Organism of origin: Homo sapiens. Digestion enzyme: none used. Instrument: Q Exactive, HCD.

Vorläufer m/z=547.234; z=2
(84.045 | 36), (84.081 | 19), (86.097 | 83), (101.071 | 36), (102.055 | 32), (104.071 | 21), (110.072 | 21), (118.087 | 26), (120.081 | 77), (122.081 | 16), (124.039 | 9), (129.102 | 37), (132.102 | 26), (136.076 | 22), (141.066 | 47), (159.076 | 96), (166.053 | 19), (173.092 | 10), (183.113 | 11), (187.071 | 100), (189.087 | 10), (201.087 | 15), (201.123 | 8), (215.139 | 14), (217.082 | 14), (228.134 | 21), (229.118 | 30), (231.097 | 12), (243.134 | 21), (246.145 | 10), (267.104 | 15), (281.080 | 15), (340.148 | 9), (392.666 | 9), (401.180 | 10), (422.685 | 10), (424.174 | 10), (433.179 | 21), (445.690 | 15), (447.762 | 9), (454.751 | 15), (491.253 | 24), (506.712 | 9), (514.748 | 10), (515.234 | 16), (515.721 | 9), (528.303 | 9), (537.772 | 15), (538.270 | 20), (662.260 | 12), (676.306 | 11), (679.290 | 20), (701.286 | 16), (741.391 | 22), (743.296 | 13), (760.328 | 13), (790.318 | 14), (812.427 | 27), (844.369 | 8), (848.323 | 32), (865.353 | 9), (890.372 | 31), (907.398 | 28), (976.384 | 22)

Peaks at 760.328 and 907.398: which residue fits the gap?
Gap: 147.070 | Match: phenylalanine (F) | Residue mass: 147.068

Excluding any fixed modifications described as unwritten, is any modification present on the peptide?
Yes. Mods: oxidation on M7.

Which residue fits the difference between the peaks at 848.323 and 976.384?
The residue matching the gap of 128.061 is glutamine (Q), residue mass 128.059.

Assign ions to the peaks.
84.045 -> imm E-H2O | 101.071 -> imm Q | 102.055 -> imm E | 110.072 -> imm H | 118.087 -> y1+ | 120.081 -> imm F | 159.076 -> a2+ | 187.071 -> b2+ | 228.134 -> y2-H2O+ | 229.118 -> y2-NH3+ | 246.145 -> y2+ | 445.690 -> y7-NH3++ | 515.234 -> parent-CH4SO++ | 701.286 -> b6+ | 743.296 -> y6-NH3+ | 760.328 -> y6+ | 848.323 -> b7+ | 890.372 -> y7-NH3+ | 907.398 -> y7+ | 976.384 -> b8+

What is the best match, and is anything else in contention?
GEFTHEM(ox)QV
Match probability: 0.99